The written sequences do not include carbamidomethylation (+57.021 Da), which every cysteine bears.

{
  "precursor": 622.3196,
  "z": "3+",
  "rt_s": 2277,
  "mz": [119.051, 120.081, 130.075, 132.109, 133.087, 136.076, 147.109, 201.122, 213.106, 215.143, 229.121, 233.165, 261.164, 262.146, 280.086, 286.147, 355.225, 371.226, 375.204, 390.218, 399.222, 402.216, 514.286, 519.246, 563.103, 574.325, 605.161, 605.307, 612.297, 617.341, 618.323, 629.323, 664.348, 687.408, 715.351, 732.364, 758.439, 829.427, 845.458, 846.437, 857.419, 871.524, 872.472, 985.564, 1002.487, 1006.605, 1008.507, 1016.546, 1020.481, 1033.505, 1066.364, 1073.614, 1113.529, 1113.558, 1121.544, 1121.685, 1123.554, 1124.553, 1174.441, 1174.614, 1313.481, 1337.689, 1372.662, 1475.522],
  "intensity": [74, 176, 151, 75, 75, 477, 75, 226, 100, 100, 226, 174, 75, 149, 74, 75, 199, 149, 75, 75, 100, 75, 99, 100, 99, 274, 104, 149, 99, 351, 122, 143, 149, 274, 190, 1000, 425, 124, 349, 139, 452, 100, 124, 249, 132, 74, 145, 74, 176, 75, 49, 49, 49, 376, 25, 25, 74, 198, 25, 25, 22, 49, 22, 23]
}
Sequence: VEGLETLDYLDNLQSR (prob. 90%)
Molecular formula: C80H129N21O30; Error: +8.3 ppm; Intensity explained: 43%; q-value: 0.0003; Precursor neutral mass: 1863.937 Da; Order not fixed by the main ion series: V1-E2, G3-L4, N12-Q14, S15-R16
Peak assignments:
136.076 → Imm-Y
201.122 → a2
229.121 → b2
262.146 → y2
399.222 → b4
617.341 → y5
629.323 → b6
732.364 → y6
829.427 → a8
845.458 → y7
857.419 → b8
1002.487 → b9-H2O
1008.507 → y8
1020.481 → b9
1123.554 → y9
1337.689 → y11

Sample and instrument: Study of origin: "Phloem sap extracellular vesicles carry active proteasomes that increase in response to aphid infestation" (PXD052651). The specimen is from Cucumis melo var. momordica. Recorded for this sample: material: phloem sap extracellular vesicles. Proteolytic enzyme: trypsin. Instrument: TripleTOF 5600.